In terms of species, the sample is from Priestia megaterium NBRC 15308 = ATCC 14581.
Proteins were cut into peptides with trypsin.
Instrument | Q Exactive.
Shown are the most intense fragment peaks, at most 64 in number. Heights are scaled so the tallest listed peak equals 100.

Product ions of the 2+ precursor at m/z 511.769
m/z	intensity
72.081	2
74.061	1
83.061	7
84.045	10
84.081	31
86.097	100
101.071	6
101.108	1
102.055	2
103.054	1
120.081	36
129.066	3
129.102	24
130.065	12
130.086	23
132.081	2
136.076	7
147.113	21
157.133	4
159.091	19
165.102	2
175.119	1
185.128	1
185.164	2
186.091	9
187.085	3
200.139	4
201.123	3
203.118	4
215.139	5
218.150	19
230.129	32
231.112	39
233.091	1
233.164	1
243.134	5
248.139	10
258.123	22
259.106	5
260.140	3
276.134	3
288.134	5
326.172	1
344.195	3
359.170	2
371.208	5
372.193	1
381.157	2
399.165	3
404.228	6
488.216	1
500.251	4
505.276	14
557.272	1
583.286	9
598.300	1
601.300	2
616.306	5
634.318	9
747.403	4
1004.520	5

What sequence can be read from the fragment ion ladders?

The precursor is at m/z 511.769, its charge is 2+, and its neutral mass is 1021.523 Da.

y series from the C-terminal end, starting value H2O + H+ (19.018):
y1 147.113: +128.095 = K
y2 218.150: +71.037 = A
y3 404.228: +186.078 = W
y4 505.276: +101.048 = T
y5 634.318: +129.042 = E
y6 747.403: +113.085 = L/I
Whole peptide (MH+) minus the last y ion: 275.13 = perhaps F + Q, or K + M(+15.99) (order unknown)

From these steps alone: (275.13 Da)LETWAK. L stands for leucine or isoleucine, which have the same mass.

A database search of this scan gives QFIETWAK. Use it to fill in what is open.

275.13 Da is QF, whose residues add up to 275.127.
Calculated mass 1021.523 Da; observed 1021.523 Da.

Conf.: very high
Marked peaks: 147.11 = y1 | 218.15 = y2 | 404.23 = y3 | 505.28 = y4 | 634.32 = y5 | 747.40 = y6 | 276.13 = b2 | 129.10 = y1-H2O | 130.09 = y1-NH3 | 200.14 = y2-H2O | 201.12 = y2-NH3 | 616.31 = y5-H2O | 258.12 = b2-H2O | 259.11 = b2-NH3 | 371.21 = b3-H2O | 372.19 = b3-NH3 | 500.25 = b4-H2O | 601.30 = b5-H2O | 101.07 = a1 | 248.14 = a2 | 215.14 = internal IE-CO | 243.13 = internal IE | 260.14 = internal TW-CO | 288.13 = internal TW | 359.17 = internal TWA | 488.22 = internal ETWA | 74.06 = imm T | 84.05 = imm E-H2O | 84.08 = imm K-NH3 | 86.10 = imm L/I | 101.11 = imm K | 102.06 = imm E | 120.08 = imm F | 159.09 = imm W